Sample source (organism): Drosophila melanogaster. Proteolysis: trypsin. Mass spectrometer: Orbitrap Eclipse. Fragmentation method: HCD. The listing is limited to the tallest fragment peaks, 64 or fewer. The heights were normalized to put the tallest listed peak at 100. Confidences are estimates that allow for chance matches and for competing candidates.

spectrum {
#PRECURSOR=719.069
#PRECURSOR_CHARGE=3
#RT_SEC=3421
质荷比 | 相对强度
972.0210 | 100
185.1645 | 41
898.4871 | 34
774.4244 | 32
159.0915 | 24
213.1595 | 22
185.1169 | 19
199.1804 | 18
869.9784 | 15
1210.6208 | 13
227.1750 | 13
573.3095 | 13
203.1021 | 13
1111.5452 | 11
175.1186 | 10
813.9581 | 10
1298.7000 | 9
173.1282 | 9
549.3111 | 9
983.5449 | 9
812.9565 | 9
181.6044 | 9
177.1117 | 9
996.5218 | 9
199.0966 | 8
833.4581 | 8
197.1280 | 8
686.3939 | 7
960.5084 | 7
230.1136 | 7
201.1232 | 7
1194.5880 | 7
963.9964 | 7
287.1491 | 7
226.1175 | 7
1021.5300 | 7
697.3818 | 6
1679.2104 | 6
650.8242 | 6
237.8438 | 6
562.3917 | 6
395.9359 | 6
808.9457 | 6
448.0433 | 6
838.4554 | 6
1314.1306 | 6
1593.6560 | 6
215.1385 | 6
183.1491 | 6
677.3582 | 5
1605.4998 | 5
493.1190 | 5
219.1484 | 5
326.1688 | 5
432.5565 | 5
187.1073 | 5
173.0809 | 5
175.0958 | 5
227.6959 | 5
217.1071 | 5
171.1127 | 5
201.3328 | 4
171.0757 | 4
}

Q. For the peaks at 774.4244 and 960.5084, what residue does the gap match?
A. It works out to 186.0840, which fits tryptophan (W) (residue mass 186.0793).

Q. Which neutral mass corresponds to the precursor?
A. In daltons, 2154.185, from (m/z − 1.00728) × 3.

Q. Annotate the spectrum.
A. 175.1186 [y1]; 549.3111 [y4]; 774.4244 [y6]; 960.5084 [y7]; 1298.7000 [y10]; 812.9565 [y13^2]; 869.9784 [y14^2]; 898.4871 [y15^2]; 972.0210 [y16^2]; 213.1595 [b2]; 185.1645 [a2]; 171.1127 [int. GL]; 226.1175 [int. PQ]; 159.0915 [Imm-W]

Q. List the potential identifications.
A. LVFGNGLRPQIWPQFVQR
How sure: 0.99
Other possibilities: none close

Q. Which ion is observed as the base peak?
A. Peak m/z 972.0210 -> y16^2: the last 16 residues (FGNGLRPQIWPQFVQR), charge 2+.